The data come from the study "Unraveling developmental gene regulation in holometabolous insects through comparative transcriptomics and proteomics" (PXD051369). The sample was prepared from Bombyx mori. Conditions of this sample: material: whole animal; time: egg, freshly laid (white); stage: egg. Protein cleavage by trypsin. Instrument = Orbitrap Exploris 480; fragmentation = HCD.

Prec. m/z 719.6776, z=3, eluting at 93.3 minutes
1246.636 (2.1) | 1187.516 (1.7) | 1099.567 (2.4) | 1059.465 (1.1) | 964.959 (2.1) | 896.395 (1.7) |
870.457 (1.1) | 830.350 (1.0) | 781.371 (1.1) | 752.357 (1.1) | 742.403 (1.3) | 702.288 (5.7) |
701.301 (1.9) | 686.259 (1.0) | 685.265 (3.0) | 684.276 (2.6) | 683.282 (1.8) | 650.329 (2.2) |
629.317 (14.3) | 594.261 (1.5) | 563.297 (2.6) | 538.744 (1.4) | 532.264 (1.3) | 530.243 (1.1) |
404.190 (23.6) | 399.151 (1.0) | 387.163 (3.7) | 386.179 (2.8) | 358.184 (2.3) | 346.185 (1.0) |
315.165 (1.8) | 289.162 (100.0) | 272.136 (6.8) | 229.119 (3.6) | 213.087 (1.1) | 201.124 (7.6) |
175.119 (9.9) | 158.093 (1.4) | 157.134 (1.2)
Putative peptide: VEPDGEFHFTQQIPWGNR 75%
Identified fragments: 289.16 (y(2)) | 629.32 (y(5)) | 175.12 (y(1)) | 201.12 (a(2)) | 272.14 (y(2)-17) | 229.12 (b(2)) | 1099.57 (y(9)) | 964.96 (y(16)^2) | 1246.64 (y(10)) | 315.17 (y(5)^2) | 683.28 (int. PDGEFH) | 158.09 (y(1)-17) | 742.40 (y(6)) | 532.26 (y(4)) | 213.09 (int. PD) | 870.46 (y(7)) | 346.19 (y(3)) | 399.15 (int. EPDG)